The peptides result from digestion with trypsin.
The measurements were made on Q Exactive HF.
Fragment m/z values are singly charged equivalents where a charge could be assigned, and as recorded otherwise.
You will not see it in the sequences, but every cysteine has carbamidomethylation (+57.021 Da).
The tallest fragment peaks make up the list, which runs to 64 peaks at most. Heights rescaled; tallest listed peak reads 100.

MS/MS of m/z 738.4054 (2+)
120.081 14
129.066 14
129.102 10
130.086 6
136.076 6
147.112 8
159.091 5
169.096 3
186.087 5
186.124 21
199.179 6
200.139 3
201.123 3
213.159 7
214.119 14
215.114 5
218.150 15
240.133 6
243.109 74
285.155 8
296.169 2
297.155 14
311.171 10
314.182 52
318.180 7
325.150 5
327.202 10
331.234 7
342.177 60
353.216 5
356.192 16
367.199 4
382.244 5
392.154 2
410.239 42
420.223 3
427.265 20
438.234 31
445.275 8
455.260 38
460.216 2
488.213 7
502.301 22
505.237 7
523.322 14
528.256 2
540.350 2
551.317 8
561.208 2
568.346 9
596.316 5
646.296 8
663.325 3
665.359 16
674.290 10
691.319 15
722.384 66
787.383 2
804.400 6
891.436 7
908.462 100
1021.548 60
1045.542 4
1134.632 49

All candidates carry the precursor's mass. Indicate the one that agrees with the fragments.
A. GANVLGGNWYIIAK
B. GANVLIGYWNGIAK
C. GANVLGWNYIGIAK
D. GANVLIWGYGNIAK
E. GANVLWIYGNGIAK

D.

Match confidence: confident
Peak annotations: 129.066 is b2, 129.102 is y1-H2O, 130.086 is y1-NH3, 136.076 is Y immonium, 147.112 is y1, 159.091 is W immonium, 186.087 is internal AN, 186.124 is internal NV-CO, 200.139 is y2-H2O, 201.123 is y2-NH3, 213.159 is internal VL, 214.119 is internal NV, 215.114 is a3, 218.150 is y2, 243.109 is b3, 285.155 is internal ANV, 314.182 is a4, 325.150 is b4-NH3, 327.202 is internal NVL, 331.234 is y3, 342.177 is b4, 356.192 is internal GNIA, 392.154 is internal GYGN, 427.265 is y4-H2O, 438.234 is b5-NH3, 445.275 is y4, 455.260 is b5, 502.301 is y5, 540.350 is a6, 551.317 is b6-NH3, 568.346 is b6, 665.359 is y6, 722.384 is y7, 891.436 is y8-NH3, 908.462 is y8, 1021.548 is y9, 1134.632 is y10